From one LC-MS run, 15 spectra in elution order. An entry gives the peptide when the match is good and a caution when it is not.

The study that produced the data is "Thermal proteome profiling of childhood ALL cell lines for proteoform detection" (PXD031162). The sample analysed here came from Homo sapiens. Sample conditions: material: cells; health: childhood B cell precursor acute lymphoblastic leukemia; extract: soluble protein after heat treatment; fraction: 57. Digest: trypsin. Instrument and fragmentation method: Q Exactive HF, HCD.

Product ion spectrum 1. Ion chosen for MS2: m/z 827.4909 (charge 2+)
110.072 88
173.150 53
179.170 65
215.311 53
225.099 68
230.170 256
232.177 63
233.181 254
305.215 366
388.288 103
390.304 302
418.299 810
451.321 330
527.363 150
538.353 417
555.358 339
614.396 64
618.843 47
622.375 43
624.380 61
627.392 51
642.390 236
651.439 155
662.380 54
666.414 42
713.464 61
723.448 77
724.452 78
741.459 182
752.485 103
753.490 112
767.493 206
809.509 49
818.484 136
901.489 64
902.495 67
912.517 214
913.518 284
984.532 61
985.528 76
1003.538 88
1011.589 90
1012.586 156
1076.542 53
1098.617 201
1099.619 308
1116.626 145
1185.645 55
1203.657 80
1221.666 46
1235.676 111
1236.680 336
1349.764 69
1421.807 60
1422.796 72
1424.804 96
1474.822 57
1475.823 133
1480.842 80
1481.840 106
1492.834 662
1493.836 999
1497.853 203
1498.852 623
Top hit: [TMTpro]-LHSVC[Carbamidomethyl]TLSK[TMTpro] picked at isotope +1 (confident, 99%)
What each peak is: 110.072 imm(H), 305.215 whole tag, 390.304 a1, 418.299 b1, 451.321 y1, 527.363 a2, 538.353 y2, 555.358 b2, 614.396 a3, 624.380 b3-H2O, 642.390 b3, 651.439 y3, 713.464 a4, 723.448 b4-H2O, 724.452 b4-H2O 13C, 741.459 b4, 752.485 y4, 753.490 y4 13C, 901.489 b5, 902.495 b5 13C, 912.517 y5, 913.518 y5 13C, 984.532 b6-H2O, 985.528 b6-H2O 13C, 1011.589 y6, 1012.586 y6 13C, 1098.617 y7, 1099.619 y7 13C, 1235.676 y8, 1236.680 y8 13C

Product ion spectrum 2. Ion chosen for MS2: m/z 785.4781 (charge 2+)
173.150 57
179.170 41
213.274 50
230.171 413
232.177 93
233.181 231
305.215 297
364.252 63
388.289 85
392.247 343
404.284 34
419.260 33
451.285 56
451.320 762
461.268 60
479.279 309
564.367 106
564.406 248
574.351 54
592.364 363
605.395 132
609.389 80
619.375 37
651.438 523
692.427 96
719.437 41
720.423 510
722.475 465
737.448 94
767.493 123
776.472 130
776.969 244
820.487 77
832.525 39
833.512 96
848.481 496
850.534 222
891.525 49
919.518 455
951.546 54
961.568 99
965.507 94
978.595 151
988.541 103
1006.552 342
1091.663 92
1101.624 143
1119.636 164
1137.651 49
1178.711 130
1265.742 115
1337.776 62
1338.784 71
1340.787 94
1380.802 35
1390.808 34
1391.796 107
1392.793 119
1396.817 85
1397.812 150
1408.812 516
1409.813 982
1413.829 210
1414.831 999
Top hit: [TMTpro]-SSLQQASLK[TMTpro] (confident, 99%)
What each peak is: 305.215 whole tag, 364.252 a1, 392.247 b1, 451.285 a2, 451.320 y1, 461.268 b2-H2O, 479.279 b2, 564.367 a3, 564.406 y2, 574.351 b3-H2O, 592.364 b3, 651.438 y3, 692.427 a4, 720.423 b4, 722.475 y4, 776.472 precursor-H2O++, 776.969 precursor-NH3++, 820.487 a5, 832.525 y5-H2O, 833.512 y5-NH3, 848.481 b5, 850.534 y5, 891.525 a6, 919.518 b6, 961.568 y6-NH3, 978.595 y6, 988.541 b7-H2O, 1006.552 b7, 1101.624 b8-H2O, 1119.636 b8, 1178.711 y8

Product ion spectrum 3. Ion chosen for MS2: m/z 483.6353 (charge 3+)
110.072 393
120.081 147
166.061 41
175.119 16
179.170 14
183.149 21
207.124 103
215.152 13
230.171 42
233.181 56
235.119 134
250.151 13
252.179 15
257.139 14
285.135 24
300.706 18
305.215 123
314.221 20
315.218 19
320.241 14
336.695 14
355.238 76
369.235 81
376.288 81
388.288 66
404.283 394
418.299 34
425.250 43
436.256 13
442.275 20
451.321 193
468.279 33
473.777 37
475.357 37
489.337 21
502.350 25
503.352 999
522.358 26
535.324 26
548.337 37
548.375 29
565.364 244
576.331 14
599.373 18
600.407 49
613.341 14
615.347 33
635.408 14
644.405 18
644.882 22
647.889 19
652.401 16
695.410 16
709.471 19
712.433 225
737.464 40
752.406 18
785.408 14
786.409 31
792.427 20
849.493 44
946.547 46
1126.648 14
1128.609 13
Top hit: [TMTpro]-VVPHFNK[TMTpro] (confident, 99%)
What each peak is: 110.072 imm(H), 120.081 imm(F), 207.124 int PH-CO, 235.119 int PH, 257.139 int HF-CO, 285.135 int HF, 305.215 whole tag, 369.235 b4++, 376.288 a1, 404.283 b1, 425.250 y4++, 451.321 y1, 473.777 y5++, 475.357 a2, 503.352 b2, 548.337 y2-NH3, 565.364 y2, 600.407 b3, 695.410 y3-NH3, 709.471 a4, 712.433 y3, 737.464 b4, 849.493 y4, 946.547 y5

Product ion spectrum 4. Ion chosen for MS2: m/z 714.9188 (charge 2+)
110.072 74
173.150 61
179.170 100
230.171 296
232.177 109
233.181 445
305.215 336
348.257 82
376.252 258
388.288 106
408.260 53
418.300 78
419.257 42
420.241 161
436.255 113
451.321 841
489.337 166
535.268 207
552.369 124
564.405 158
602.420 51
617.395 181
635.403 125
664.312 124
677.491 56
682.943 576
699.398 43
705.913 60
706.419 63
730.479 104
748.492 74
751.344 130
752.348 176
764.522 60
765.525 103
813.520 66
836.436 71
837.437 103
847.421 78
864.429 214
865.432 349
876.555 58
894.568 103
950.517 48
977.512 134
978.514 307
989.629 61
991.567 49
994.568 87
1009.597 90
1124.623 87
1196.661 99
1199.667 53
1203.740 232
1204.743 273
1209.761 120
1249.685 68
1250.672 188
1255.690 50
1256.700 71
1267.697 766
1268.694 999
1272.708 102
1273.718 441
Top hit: [TMTpro]-DDESLIK[TMTpro] picked at isotope +1 (confident, 99%)
What each peak is: 305.215 whole tag, 420.241 b1, 451.321 y1, 535.268 b2, 564.405 y2, 664.312 b3, 677.491 y3, 751.344 b4, 752.348 b4 13C, 764.522 y4, 765.525 y4 13C, 836.436 a5, 837.437 a5 13C, 864.429 b5, 865.432 b5 13C, 977.512 b6, 978.514 b6 13C, 991.567 y6-NH3

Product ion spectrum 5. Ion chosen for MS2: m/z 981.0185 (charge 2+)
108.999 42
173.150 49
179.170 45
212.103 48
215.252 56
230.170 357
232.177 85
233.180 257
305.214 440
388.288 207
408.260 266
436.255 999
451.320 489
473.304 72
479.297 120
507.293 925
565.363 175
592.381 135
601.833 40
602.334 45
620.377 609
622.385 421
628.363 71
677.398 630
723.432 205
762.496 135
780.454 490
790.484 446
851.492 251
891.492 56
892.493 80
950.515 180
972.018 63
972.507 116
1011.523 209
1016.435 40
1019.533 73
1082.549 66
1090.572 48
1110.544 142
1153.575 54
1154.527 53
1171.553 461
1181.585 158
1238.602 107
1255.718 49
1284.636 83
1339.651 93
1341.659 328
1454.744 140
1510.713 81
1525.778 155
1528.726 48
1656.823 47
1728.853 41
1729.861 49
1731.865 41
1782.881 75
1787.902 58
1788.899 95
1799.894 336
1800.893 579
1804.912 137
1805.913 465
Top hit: [TMTpro]-MALGIC[Carbamidomethyl]C[Carbamidomethyl]AGTGNK[TMTpro] (confident, 99%)
What each peak is: 305.214 whole tag, 408.260 a1, 436.255 b1, 451.320 y1, 479.297 a2, 507.293 b2, 565.363 y2, 592.381 a3, 620.377 b3, 622.385 y3, 677.398 b4, 723.432 y4, 780.454 y5, 790.484 b5, 851.492 y6, 950.515 b6, 972.018 precursor-H2O++, 972.507 precursor-NH3++, 1011.523 y7, 1082.549 a7, 1110.544 b7, 1154.527 y8-NH3, 1171.553 y8, 1181.585 b8, 1238.602 b9, 1284.636 y9, 1339.651 b10, 1341.659 y10, 1454.744 y11, 1510.713 b12, 1525.778 y12

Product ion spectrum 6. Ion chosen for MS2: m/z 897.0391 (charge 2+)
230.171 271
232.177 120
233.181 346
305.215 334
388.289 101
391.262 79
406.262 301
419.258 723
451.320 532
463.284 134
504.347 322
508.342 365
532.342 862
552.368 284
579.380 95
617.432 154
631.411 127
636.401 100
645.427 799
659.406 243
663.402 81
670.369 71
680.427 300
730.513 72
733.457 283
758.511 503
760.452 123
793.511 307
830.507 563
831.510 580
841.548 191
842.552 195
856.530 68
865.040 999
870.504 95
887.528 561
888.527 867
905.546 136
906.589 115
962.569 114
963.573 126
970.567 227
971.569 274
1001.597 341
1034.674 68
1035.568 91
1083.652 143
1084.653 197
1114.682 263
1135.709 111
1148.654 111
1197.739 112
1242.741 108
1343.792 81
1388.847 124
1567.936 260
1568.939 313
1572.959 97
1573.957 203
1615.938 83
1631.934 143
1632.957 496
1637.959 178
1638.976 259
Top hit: [TMTpro]-NIILM[Oxidation]GPPGAGK[TMTpro] picked at isotope +1 (confident, 99%)
What each peak is: 305.215 whole tag, 391.262 a1, 419.258 b1, 451.320 y1, 504.347 a2, 508.342 y2, 532.342 b2, 579.380 y3, 617.432 a3, 636.401 y4, 645.427 b3, 730.513 a4, 733.457 y5, 758.511 b4, 830.507 y6, 831.510 y6 13C, 841.548 b5-CH4SO, 842.552 b5-CH4SO 13C, 870.504 y7-NH3, 887.528 y7, 888.527 b5-NH3, 905.546 b5, 962.569 b6, 963.573 b6 13C, 970.567 y8-CH4SO, 971.569 y8-CH4SO 13C, 1083.652 y9-CH4SO, 1084.653 y9-CH4SO 13C

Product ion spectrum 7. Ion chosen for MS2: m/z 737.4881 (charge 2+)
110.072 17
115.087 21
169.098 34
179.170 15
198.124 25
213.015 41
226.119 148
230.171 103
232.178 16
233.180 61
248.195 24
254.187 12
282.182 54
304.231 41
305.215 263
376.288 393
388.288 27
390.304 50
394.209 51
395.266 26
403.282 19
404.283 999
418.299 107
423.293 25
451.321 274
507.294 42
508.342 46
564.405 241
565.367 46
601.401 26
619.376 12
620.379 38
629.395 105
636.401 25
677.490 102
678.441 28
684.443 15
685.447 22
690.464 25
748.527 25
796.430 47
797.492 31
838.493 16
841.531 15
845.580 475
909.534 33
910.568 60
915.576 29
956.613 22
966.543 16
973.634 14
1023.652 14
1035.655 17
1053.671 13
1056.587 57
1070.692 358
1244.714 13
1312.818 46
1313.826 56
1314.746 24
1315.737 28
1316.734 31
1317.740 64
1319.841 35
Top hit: [TMTpro]-VPQPAILK[TMTpro] (confident, 99%)
What each peak is: 169.098 int PA, 198.124 int PQ-CO, 226.119 int PQ, 282.182 int PAI, 305.215 whole tag, 376.288 a1, 394.209 int PQPA, 395.266 int PAIL, 404.283 b1, 423.293 y5++, 451.321 y1, 507.294 int PQPAI, 564.405 y2, 601.401 a3, 620.379 int PQPAIL, 629.395 b3, 677.490 y3, 748.527 y4, 797.492 b5, 845.580 y5, 910.568 b6, 956.613 y6-NH3, 973.634 y6, 1023.652 b7, 1053.671 y7-NH3, 1070.692 y7

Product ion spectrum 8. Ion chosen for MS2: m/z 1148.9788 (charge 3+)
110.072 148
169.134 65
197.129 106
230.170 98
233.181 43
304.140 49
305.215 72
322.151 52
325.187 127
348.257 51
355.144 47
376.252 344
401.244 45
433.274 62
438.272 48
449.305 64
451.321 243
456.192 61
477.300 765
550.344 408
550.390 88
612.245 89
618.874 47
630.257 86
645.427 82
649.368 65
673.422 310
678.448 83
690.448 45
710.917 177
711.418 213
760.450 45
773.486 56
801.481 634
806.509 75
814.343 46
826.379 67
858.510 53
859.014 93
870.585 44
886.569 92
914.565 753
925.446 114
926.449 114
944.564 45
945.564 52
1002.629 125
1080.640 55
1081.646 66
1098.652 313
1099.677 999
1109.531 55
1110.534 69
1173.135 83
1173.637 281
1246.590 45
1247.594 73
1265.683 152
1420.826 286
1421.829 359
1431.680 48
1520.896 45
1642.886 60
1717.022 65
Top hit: [TMTpro]-ATPVQLPSPPC[Carbamidomethyl]TSSPVVPSHPPVQQVK[TMTpro] picked at isotope +2 (confident, 99%)
What each peak is: 110.072 imm(H), 169.134 int PV-CO, 197.129 int PV, 304.140 int PSH-H2O, 305.215 whole tag, 322.151 int PSH, 325.187 int PVQ, 348.257 a1, 355.144 int PPC[Carbamidomethyl], 376.252 b1, 438.272 int PVQL, 449.305 a2, 451.321 y1, 456.192 int PPC[Carbamidomethyl]T, 477.300 b2, 550.344 y7++, 550.390 y2, 618.874 y8++, 630.257 int PPC[Carbamidomethyl]TSS, 645.427 a4, 649.368 int PPVQQV, 673.422 b4, 678.448 y3, 710.917 y10++, 711.418 y10++ 13C, 760.450 y11++, 773.486 a5, 801.481 b5, 806.509 y4, 858.510 y13++, 859.014 y13++ 13C, 886.569 a6, 914.565 b6, 1002.629 y6, 1080.640 b8-H2O, 1081.646 b8-H2O 13C, 1098.652 b8, 1099.677 y7, 1173.135 y19++, 1173.637 y19++ 13C, 1420.826 y10, 1421.829 y10 13C

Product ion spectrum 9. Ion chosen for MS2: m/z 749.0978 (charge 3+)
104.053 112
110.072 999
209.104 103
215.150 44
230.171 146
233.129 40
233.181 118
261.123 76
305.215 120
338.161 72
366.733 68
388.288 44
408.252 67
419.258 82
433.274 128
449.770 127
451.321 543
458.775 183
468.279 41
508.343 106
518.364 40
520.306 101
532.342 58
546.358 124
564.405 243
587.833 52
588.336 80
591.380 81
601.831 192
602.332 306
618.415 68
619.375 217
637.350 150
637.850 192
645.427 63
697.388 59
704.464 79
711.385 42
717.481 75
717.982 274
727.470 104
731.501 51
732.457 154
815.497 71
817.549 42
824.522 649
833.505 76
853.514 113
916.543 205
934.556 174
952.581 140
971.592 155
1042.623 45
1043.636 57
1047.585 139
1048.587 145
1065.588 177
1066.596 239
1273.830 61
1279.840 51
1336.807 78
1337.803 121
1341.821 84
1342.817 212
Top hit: [TMTpro]-NTVLTTMHAFPYIK[TMTpro] picked at isotope +1 (confident, 99%)
What each peak is: 104.053 imm(M), 110.072 imm(H), 209.104 int HA, 233.129 int PY-CO, 261.123 int PY, 305.215 whole tag, 419.258 b1, 451.321 y1, 520.306 b2, 564.405 y2, 591.380 a3, 601.831 b8++, 602.332 b8++ 13C, 619.375 b3, 637.350 b9++, 637.850 b9++ 13C, 697.388 y9-H2O++, 704.464 a4, 727.470 y3, 732.457 b4, 815.497 b5-H2O, 824.522 y4, 833.505 b5, 916.543 b6-H2O, 934.556 b6, 971.592 y5, 1042.623 y6, 1043.636 y6 13C, 1047.585 b7-H2O, 1048.587 b7-H2O 13C, 1065.588 b7, 1066.596 b7 13C

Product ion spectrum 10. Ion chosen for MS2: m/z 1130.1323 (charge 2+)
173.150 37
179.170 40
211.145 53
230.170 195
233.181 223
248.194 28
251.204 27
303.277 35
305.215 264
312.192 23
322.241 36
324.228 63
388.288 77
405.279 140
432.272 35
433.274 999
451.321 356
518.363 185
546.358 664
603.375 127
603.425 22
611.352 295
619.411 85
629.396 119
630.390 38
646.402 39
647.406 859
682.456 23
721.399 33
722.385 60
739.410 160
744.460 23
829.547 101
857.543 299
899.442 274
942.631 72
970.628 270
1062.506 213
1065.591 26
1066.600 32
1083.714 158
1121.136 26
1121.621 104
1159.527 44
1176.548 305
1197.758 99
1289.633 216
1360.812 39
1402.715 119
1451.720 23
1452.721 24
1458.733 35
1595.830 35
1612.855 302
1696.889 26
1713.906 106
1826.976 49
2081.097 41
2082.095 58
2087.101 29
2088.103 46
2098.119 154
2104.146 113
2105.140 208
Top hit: [TMTpro]-QITPLLLNYC[Carbamidomethyl]QC[Carbamidomethyl]K[TMTpro] (confident, 99%)
What each peak is: 211.145 int PL, 305.215 whole tag, 312.192 int ITP, 324.228 int PLL, 405.279 a1, 433.274 b1, 451.321 y1, 518.363 a2, 546.358 b2, 611.352 y2, 619.411 a3, 629.396 b3-H2O, 647.406 b3, 721.399 y3-H2O, 722.385 y3-NH3, 739.410 y3, 744.460 b4, 829.547 a5, 857.543 b5, 899.442 y4, 942.631 a6, 970.628 b6, 1062.506 y5, 1083.714 b7, 1121.621 precursor-NH3++, 1159.527 y6-NH3, 1176.548 y6, 1197.758 b8, 1289.633 y7, 1360.812 b9, 1402.715 y8, 1595.830 y10-NH3, 1612.855 y10, 1696.889 y11-NH3, 1713.906 y11, 1826.976 y12

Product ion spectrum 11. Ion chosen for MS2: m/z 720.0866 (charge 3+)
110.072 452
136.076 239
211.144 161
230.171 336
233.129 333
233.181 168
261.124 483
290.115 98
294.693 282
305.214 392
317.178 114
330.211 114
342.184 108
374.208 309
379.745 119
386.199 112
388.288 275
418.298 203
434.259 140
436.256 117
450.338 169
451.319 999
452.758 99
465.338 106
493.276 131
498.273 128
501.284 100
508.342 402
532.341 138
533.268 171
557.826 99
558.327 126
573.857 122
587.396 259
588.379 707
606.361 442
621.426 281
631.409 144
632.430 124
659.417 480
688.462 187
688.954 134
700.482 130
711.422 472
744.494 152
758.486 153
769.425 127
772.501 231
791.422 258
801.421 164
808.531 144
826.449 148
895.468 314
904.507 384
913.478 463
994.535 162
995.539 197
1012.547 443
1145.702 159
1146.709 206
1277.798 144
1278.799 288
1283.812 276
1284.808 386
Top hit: [TMTpro]-MGIYGSVPYLLAHK[TMTpro] picked at isotope +1 (confident, 99%)
What each peak is: 110.072 imm(H), 136.076 imm(Y), 294.693 y2++, 305.214 whole tag, 330.211 y3++, 374.208 int PYL, 436.256 b1, 451.319 y1, 493.276 b2, 558.327 int PYLLA, 588.379 y2, 606.361 b3, 659.417 y3, 769.425 b4, 772.501 y4, 826.449 b5, 895.468 b6-H2O, 913.478 b6, 994.535 b7-H2O, 995.539 b7-H2O 13C, 1012.547 b7, 1145.702 y7, 1146.709 y7 13C

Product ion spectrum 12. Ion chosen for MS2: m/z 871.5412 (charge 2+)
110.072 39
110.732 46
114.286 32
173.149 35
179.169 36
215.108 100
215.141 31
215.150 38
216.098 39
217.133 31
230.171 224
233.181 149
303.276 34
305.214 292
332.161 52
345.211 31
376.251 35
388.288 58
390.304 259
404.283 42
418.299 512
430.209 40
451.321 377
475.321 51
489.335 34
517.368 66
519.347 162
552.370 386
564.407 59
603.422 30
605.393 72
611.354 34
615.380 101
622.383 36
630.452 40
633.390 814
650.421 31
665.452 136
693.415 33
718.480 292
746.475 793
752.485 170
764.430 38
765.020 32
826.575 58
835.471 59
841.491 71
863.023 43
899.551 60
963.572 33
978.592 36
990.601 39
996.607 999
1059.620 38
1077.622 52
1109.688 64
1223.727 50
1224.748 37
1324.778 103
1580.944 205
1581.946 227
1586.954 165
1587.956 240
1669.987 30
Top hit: [TMTpro]-ITNIPFSITK[TMTpro] (confident, 99%)
What each peak is: 215.141 int IT, 216.098 int TN, 305.214 whole tag, 332.161 int PFS, 390.304 a1, 418.299 b1, 451.321 y1, 519.347 b2, 552.370 y2, 605.393 a3, 615.380 b3-H2O, 633.390 b3, 665.452 y3, 718.480 a4, 746.475 b4, 752.485 y4, 863.023 precursor-NH3++, 899.551 y5, 978.592 y6-H2O, 990.601 b6, 996.607 y6, 1059.620 b7-H2O, 1077.622 b7, 1109.688 y7, 1223.727 y8, 1324.778 y9

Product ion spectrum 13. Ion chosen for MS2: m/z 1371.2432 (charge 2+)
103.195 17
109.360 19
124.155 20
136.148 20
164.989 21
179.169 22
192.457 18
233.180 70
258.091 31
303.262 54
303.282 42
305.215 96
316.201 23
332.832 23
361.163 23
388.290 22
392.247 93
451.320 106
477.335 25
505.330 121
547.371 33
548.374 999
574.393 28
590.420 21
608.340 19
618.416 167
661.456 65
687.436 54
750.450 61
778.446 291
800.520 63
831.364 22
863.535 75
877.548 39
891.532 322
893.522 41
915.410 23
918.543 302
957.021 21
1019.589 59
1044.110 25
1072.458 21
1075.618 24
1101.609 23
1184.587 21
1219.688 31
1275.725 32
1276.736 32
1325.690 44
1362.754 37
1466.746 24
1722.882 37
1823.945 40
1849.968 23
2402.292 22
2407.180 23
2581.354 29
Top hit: [TMTpro]-SLLC[Carbamidomethyl]LPSSISC[Carbamidomethyl]AQTPC[Carbamidomethyl]IPK[TMTpro] picked at isotope +1 (possible, 55%) / [TMTpro]-SLLC[Carbamidomethyl]LPSSISC[Carbamidomethyl]AQ[Deamidated]TPC[Carbamidomethyl]IPK[TMTpro] (possible, 40%)
Either deamidation, or the instrument picked a heavier isotope.
What each peak is (first sequence): 258.091 int PC[Carbamidomethyl], 305.215 whole tag, 392.247 b1, 451.320 y1, 477.335 a2, 505.330 b2, 548.374 y2, 590.420 a3, 618.416 b3, 661.456 y3, 750.450 a4, 778.446 b4, 863.535 a5, 891.532 b5, 918.543 y5, 1019.589 y6, 1075.618 b7, 1275.725 b9, 1276.736 b9 13C, 1362.754 b10

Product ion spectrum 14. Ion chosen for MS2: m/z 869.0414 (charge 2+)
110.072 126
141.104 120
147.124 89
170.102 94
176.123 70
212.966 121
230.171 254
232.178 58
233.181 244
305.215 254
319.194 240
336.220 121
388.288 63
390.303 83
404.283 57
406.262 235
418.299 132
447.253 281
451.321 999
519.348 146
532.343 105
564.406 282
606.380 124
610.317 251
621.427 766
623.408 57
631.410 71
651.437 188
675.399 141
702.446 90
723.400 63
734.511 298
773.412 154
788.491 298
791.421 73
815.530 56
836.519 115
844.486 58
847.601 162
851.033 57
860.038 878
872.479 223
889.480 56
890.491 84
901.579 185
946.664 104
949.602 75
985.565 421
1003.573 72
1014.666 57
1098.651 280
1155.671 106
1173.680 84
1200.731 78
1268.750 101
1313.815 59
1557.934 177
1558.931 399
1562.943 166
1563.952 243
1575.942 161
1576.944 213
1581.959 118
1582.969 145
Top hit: [TMTpro]-INE[Methyl]ILSNALK[TMTpro] (probable, 90%)
What each peak is: 305.215 whole tag, 390.303 a1, 418.299 b1, 451.321 y1, 532.343 b2, 564.406 y2, 675.399 b3, 788.491 b4, 836.519 y5, 860.038 precursor-H2O++, 901.579 b5, 949.602 y6, 1155.671 b8-H2O, 1173.680 b8, 1268.750 b9-H2O

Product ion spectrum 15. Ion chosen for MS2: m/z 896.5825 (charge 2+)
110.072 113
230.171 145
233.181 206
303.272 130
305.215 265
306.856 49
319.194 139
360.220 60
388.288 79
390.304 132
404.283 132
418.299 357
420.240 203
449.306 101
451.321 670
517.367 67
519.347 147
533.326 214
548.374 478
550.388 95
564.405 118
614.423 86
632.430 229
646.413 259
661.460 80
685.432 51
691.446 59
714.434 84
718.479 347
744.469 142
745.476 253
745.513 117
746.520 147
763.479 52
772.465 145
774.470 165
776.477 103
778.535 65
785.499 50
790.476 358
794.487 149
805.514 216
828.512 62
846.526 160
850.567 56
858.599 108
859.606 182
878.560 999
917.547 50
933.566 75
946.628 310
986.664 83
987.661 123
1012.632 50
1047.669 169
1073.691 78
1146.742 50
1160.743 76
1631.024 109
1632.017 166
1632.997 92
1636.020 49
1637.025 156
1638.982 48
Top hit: [TMTpro]-ITLLLQSPAVK[TMTpro] picked at isotope +1 (probable, 90%)
What each peak is: 305.215 whole tag, 390.304 a1, 418.299 b1, 451.321 y1, 519.347 b2, 550.388 y2, 614.423 b3-H2O, 632.430 b3, 718.479 y4, 745.513 b4, 746.520 b4 13C, 805.514 y5, 858.599 b5, 859.606 b5 13C, 933.566 y6, 986.664 b6, 987.661 b6 13C, 1073.691 b7
Another precursor seems to contribute: [TMTpro]-DLIVTPATILK[TMTpro], 2+, precursor 896.58. Ions: 533.326 b2, 564.405 y2, 646.413 b3, 745.476 b4, 778.535 y4, 846.526 b5, 946.628 y6, 1047.669 y7, 1146.742 y8